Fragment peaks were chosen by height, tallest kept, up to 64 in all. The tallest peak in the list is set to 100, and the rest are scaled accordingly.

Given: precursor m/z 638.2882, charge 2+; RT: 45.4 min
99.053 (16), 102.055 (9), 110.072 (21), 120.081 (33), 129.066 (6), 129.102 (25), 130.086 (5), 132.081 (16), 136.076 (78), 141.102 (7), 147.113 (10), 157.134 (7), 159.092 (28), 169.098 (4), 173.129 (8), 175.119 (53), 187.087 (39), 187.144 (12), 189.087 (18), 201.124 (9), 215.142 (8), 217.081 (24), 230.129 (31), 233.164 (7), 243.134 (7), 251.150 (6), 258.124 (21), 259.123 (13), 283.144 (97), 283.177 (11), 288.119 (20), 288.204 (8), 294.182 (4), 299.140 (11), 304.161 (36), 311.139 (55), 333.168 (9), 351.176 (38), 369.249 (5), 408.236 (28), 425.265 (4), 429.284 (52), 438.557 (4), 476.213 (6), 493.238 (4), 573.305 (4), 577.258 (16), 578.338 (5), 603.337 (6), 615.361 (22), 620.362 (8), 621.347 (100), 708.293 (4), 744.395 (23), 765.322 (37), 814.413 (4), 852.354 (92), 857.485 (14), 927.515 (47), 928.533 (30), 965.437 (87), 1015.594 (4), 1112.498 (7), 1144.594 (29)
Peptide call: YFLSGMTGDER [99%]
Modifications: none | Formula: C55H82N14O19S | Precursor mass error: +1.3 ppm | Share of listed intensity explained: 43% | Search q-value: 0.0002 | Organism: Sordaria macrospora | Specificity: one end was not made by the enzyme | Order taken from the database: G8-D9
Marked peaks: y1 (175.119), y2 (304.161), y4 (476.213), y5 (577.258), y6 (708.293), y7 (765.322), y8 (852.354), y9 (965.437), y10 (1112.498), b2 (311.139), b4-18 (493.238), a2 (283.144), internal LS-28 (173.129), internal LS (201.124), immonium E (102.055), immonium F (120.081), immonium Y (136.076)

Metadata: Organism of origin: Sordaria macrospora. Conditions of this sample: strain: R19027 (wild type); genotype: wild type; genome: PRJNA391581; material: mycelium; time: 7 days; medium: BMM liquid medium; method: trypsin digestion, pH 8. The sample was digested using trypsin.